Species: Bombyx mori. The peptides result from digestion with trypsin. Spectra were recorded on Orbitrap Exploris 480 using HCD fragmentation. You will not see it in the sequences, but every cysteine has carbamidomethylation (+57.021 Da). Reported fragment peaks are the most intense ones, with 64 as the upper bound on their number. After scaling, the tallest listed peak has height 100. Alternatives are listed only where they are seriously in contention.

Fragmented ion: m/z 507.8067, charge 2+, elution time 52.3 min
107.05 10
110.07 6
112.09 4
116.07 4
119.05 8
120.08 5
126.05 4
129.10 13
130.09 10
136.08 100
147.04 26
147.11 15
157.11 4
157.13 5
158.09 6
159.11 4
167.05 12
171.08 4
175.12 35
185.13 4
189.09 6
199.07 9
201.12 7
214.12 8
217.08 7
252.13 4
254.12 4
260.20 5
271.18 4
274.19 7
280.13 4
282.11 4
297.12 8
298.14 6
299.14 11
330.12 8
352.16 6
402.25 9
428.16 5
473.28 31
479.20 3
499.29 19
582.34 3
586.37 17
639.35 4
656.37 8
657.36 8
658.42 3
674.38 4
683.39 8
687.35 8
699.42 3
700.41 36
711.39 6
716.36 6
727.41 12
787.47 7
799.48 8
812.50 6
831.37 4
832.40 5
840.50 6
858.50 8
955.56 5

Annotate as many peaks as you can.
y1 at 175.12; y6 at 658.42; y7 at 787.47; y8 at 858.50; b6 at 656.37; b7 at 727.41; b8 at 840.50; y1-H2O at 157.11; y1-NH3 at 158.09; y2-NH3 at 271.18; b6-NH3 at 639.35; a7 at 699.42; a8 at 812.50; precursor-NH3 2+ at 499.29; immonium R-NH3 at 112.09

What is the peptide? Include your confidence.
- RAELSVALR (secure, 99%)
Likely co-fragmented peptide: ESVNLAQVR/2 at m/z 508.28, with b2 at 217.08; y2 at 274.19; y3 at 402.25; y4 at 473.28; y5 at 586.37; y6 at 700.41; y7 at 799.48